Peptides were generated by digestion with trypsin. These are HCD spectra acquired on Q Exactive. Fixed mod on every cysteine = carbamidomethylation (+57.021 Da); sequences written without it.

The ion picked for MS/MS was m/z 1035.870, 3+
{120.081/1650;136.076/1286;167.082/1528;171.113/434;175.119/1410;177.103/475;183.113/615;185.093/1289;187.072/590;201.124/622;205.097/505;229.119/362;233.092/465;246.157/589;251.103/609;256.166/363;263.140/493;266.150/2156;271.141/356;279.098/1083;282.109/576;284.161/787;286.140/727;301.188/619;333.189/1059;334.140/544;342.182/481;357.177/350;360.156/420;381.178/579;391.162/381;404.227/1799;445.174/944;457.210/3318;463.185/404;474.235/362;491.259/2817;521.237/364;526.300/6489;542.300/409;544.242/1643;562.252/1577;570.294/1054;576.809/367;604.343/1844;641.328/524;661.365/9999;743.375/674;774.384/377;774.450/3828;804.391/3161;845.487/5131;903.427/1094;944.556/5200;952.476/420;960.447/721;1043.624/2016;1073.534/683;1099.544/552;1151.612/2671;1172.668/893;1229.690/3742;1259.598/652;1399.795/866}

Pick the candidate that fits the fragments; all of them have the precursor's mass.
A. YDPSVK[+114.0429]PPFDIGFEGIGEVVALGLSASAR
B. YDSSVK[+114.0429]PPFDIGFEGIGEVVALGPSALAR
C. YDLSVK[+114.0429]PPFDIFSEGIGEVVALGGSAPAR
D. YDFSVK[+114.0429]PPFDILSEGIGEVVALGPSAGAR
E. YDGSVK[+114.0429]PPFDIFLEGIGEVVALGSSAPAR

Candidate A. Match counts for b and y ions: 19 for A, 3 for B, 3 for C, 3 for D and 3 for E.

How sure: very strong, 99%
Annotation:
175.119 → y1
246.157 → y2
333.189 → y3
404.227 → y4
491.259 → y5
604.343 → y6
661.365 → y7
774.450 → y8
845.487 → y9
944.556 → y10
1043.624 → y11
1172.668 → y12
1229.690 → y13
1399.795 → y15
1151.612 → y23²⁺
279.098 → b2
463.185 → b4
562.252 → b5
804.391 → b6
474.235 → y5-NH3
445.174 → b4-H2O
544.242 → b5-H2O
251.103 → a2
167.082 → internal-PS-H2O
171.113 → internal-IG
177.103 → internal-GF-CO
183.113 → internal-LS-H2O
185.093 → internal-PS
187.072 → internal-EG
201.124 → internal-LS
205.097 → internal-GF
229.119 → internal-DI
266.150 → internal-PSV-H2O
284.161 → internal-PSV
286.140 → internal-DIG
334.140 → internal-GFE
342.182 → internal-PPF
357.177 → internal-EGIG
360.156 → internal-PFD
391.162 → internal-GFEG
457.210 → internal-PPFD
526.300 → internal-PSVK[+114.0429]
570.294 → internal-PPFDI
120.081 → imm. F
136.076 → imm. Y